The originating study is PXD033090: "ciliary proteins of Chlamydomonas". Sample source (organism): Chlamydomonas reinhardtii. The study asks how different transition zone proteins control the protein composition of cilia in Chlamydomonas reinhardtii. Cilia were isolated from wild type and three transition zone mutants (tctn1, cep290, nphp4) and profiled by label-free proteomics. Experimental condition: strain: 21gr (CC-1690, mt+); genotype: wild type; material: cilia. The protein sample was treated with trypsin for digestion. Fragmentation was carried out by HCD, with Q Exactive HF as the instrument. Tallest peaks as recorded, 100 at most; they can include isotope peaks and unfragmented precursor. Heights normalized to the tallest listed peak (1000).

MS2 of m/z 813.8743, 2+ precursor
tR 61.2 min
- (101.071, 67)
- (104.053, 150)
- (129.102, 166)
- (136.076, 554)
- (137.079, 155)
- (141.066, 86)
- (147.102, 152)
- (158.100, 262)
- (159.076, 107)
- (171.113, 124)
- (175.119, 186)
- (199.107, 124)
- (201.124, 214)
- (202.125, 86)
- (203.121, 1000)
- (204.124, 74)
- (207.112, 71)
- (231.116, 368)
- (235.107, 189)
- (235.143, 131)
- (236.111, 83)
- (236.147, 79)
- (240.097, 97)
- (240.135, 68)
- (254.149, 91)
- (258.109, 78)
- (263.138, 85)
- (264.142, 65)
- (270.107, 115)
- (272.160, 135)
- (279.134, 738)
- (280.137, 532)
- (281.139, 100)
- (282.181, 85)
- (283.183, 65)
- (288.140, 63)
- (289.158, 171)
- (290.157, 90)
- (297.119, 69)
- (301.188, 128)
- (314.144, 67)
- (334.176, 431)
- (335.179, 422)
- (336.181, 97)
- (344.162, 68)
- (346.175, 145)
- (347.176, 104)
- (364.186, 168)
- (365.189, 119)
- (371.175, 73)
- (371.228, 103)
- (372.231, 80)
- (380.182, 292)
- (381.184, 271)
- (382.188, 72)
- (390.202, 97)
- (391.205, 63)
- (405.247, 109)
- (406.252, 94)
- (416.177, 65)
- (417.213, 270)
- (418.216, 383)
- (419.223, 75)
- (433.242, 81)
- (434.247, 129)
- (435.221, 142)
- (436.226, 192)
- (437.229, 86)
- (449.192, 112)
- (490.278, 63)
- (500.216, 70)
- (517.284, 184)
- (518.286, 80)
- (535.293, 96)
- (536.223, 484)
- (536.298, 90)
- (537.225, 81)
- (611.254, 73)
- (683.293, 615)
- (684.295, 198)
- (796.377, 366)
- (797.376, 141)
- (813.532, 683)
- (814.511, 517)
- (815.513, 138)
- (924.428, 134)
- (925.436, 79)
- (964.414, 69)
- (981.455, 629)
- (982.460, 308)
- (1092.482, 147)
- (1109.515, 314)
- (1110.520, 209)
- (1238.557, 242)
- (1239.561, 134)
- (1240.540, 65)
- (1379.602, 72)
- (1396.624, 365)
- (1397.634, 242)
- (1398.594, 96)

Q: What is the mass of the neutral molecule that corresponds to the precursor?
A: 1625.734 Da, which is the difference m/z − 1.00728 multiplied by 2.

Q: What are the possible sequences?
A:
- MVGTEQGQIFSC(+57.02)NR [99%]

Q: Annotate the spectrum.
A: immonium Q 101.071; immonium M 104.053; y1 175.119; a2 203.121; a2 iso1 204.124; b2 231.116; b3 288.140; y2 289.158; QGQ internal 314.144; b4-H2O 371.175; GTEQ internal 416.177; y3 449.192; b5-H2O 500.216; y4 536.223; y4 iso1 537.225; y5 683.293; y5 iso1 684.295; y6 796.377; y6 iso1 797.376; y7 924.428; y7 iso1 925.436; y8 981.455; y8 iso1 982.460; y9-NH3 1092.482; y9 1109.515; y9 iso1 1110.520; y10 1238.557; y10 iso1 1239.561; y12-NH3 1379.602; y12 1396.624; y12 iso1 1397.634

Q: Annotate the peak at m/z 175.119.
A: The annotation at m/z 175.119 is y1, which stands for the last residue (R), charge 1+.